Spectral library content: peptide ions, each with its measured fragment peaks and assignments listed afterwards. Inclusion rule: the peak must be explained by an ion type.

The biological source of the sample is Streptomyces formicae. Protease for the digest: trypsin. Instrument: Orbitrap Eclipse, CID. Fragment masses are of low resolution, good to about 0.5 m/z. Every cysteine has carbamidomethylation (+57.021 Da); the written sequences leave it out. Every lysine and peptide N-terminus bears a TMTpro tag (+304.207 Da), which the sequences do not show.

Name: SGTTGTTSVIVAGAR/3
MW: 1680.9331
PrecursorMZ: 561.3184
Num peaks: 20
175.03 5 y1
246.14 5 y2
303.19 52 y3
343.30 6 y7 2+
374.16 26 y4
392.32 5 b1
431.28 7 b2-H2O
446.72 23 b7-H2O 2+
473.28 28 y5
487.77 27 y10 2+
490.22 36 b8-H2O 2+
522.38 100 a3
539.84 95 b9-H2O 2+
549.23 43 b9 2+
586.36 51 y6
605.30 23 b10 2+
654.82 49 b11 2+
685.35 21 y7
690.35 83 b12 2+
772.48 8 y8
How sure: 0.99

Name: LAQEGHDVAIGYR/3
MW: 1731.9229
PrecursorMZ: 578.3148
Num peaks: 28
175.09 4 y1
378.20 7 y3-NH3
395.16 25 y3
418.29 10 b1
465.68 32 y8 2+
470.71 33 b6 2+
489.34 20 b2
490.43 5 b2 iso1
494.24 31 y9 2+
508.30 21 y4
519.27 14 b7-H2O 2+
528.72 100 b7 2+
572.66 47 precursor-H2O 3+
613.31 33 b9 2+
617.36 21 b3
618.23 7 b3 iso1
669.83 8 b10 2+
678.40 41 y6
689.38 15 b11-H2O 2+
698.33 8 b11 2+
746.46 42 b4
747.36 18 b4 iso1
793.48 68 y7
794.44 45 y7 iso1
803.48 47 b5
930.43 9 y8
987.52 8 y9
1116.69 4 y10
How sure: 0.99